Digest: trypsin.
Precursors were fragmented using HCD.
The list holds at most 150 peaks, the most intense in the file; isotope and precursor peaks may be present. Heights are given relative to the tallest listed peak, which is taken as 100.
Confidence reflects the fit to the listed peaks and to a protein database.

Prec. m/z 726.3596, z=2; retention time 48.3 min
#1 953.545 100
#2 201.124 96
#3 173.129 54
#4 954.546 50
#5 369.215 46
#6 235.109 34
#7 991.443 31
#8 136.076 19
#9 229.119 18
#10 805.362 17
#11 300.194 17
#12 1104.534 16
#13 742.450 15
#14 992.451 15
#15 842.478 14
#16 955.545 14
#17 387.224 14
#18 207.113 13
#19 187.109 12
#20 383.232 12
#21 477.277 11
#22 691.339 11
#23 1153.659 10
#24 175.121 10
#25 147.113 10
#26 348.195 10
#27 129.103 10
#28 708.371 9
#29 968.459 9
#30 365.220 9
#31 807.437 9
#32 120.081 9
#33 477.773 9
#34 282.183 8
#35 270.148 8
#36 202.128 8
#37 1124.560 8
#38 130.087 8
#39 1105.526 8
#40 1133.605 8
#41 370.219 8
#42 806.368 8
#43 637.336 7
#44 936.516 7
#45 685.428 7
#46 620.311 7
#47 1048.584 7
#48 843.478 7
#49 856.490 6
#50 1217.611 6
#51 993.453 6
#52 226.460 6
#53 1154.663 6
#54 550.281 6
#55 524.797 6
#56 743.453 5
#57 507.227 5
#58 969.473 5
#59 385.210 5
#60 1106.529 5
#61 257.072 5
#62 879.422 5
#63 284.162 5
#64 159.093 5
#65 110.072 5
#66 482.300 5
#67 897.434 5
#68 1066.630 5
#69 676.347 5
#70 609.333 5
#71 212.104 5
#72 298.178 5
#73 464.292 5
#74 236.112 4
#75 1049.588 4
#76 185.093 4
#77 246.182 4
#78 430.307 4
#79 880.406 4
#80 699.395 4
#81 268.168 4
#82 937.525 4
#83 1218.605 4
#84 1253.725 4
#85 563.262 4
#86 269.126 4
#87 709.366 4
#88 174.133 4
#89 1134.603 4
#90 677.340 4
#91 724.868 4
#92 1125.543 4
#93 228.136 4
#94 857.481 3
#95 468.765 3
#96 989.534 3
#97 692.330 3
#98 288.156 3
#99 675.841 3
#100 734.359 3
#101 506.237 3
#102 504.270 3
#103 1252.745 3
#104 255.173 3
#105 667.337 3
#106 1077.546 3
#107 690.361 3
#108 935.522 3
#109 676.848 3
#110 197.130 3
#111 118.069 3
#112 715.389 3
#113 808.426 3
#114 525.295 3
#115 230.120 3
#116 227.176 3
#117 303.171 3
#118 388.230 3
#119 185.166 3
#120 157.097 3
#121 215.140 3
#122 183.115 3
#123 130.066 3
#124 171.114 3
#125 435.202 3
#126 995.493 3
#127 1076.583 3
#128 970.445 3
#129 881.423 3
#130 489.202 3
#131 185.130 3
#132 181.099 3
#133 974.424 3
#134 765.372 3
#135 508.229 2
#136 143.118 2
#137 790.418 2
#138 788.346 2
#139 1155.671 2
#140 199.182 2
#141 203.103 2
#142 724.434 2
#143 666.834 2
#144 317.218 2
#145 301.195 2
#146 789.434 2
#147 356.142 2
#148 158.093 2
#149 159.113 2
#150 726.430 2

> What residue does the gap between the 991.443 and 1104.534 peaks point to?
With a residue mass of 113.084, leucine or isoleucine (L/I) matches the gap of 113.091.

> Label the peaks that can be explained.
[(136.076, "Y immonium"), (158.093, "y1-17"), (159.093, "W immonium"), (175.121, "y1"), (207.113, "a2"), (235.109, "b2"), (236.112, "b2 iso1"), (348.195, "b3"), (435.202, "y3"), (563.262, "y4"), (788.346, "y6-17"), (805.362, "y6"), (806.368, "y6 iso1"), (974.424, "y7-17"), (991.443, "y7"), (992.451, "y7 iso1"), (993.453, "y7 iso2"), (1104.534, "y8"), (1217.611, "y9"), (1218.605, "y9 iso1")]

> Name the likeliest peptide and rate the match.
YALLWNQQMER [high, 99%]
Likely interfering peptide: TVVSIPNGPSALAVK (2+, m/z 726.92): y1 147.113, b2 201.124, y2 246.182, b3 300.194, y3 317.218, b4 387.224, y4 430.307, y7 685.428, y8 742.450, y9 856.490, y10 953.545, y11 1066.630, y12 1153.659